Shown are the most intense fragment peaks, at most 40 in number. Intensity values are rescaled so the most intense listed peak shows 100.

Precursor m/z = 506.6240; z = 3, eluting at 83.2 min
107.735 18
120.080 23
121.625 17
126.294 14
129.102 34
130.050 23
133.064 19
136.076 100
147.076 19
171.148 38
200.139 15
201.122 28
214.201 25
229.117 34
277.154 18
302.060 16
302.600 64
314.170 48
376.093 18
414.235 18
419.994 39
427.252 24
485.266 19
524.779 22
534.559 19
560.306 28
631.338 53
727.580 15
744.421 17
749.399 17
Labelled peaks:
| m/z | ion |
|---|---|
| 130.050 | y1-NH3 |
| 136.076 | immonium Y |
| 147.076 | y1 |
| 171.148 | a2 |
| 200.139 | internal-AK |
| 201.122 | internal-DL-CO |
| 229.117 | internal-DL |
| 277.154 | internal-YI |
| 314.170 | b3 |
| 414.235 | internal-AKVD |
| 427.252 | b4 |
| 560.306 | y5 |
| 631.338 | y6 |
| 744.421 | y7 |
Suggested sequence: VVDLIAYIAKVDAQ
Estimated probability: 0.90
Molecular formula: C70H116N16O21
Theoretical neutral mass: 1516.8501 Da
Share of listed intensity explained: 55%
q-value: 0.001
Protein match: Glyceraldehyde-3-phosphate dehydrogenase (ASPBRDRAFT_196232, A0A1L9UKG1)
Location: 323-336
Precursor neutral mass: 1516.850 Da
Residues whose order the peaks leave open: V1-D3, I5-Y7, K10-A13

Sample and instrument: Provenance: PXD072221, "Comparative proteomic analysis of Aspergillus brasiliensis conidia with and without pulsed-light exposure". The analysed material came from Aspergillus brasiliensis CBS 101740. Sample conditions: strain: CBS 101740; material: conidia; treatment: untreated control; dose: 0 J/cm2. Digest: trypsin. MS/MS acquired on Q Exactive HF.